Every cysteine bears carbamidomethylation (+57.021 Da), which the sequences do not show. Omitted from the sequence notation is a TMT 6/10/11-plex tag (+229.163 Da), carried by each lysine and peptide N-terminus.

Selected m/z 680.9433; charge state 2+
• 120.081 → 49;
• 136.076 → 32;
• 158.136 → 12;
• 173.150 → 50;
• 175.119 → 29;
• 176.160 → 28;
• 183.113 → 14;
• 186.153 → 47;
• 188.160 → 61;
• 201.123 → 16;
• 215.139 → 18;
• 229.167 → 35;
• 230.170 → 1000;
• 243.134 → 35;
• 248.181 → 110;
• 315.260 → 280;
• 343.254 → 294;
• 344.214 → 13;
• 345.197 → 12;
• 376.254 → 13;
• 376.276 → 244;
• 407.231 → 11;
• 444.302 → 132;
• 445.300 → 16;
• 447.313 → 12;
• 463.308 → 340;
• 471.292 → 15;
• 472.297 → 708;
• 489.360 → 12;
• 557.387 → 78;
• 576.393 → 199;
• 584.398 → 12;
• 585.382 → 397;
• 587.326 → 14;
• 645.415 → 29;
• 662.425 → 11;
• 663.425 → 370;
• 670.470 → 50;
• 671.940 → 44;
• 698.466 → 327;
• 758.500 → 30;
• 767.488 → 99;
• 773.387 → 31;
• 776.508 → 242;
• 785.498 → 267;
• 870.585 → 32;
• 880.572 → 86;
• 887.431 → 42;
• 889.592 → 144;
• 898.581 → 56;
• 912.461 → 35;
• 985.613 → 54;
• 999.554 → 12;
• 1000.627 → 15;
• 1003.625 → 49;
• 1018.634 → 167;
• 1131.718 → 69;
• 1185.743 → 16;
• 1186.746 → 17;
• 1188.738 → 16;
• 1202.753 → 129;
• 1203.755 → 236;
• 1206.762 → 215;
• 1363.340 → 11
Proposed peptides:
1) LEILSISK: 90%
2) LELLSLSK: 10%
I/L variants: identical fragment masses.
Modified residues: only the fixed ones; Chemical formula: C57[13C]8H115N11[15N]2O17; Precursor mass error: -1.7 ppm; Matched intensity: 80%; Bonds covered: 7 of 7; Observed mass: 1359.872 Da; Stretches of unproven order: none
Identified fragments under the best match: 230.170: intact tag, 472.297: b2, 585.382: b3, 663.425: y4, 463.308: y2, 698.466: b4, 343.254: b1, 315.260: a1, 785.498: b5, 376.276: y1, 776.508: y5, 576.393: y3, 1018.634: y7, 889.592: y6, 444.302: a2, 767.488: b5-18, 880.572: b6-18, 557.387: a3, 898.581: b6, 985.613: b7, 670.470: a4, 671.940: prec-18^2+, 243.134: int(EI), 870.585: a6, 758.500: y5-18, 645.415: y4-18, 215.139: int(EI-28), 201.123: int(LS), 445.300: y6^2+, 1000.627: y7-18, 183.113: int(LS-18)

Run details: The sample material stems from Homo sapiens. The sample: material: lung tissue; clinical group: never-smoker lung adenocarcinoma without EGFR or ALK alteration; extract: tryptic peptides, high-pH reversed-phase fraction, global proteome; fraction: 1. The proteins were cleaved with trypsin. The mass spectrometer used was Q Exactive, with HCD as the fragmentation method.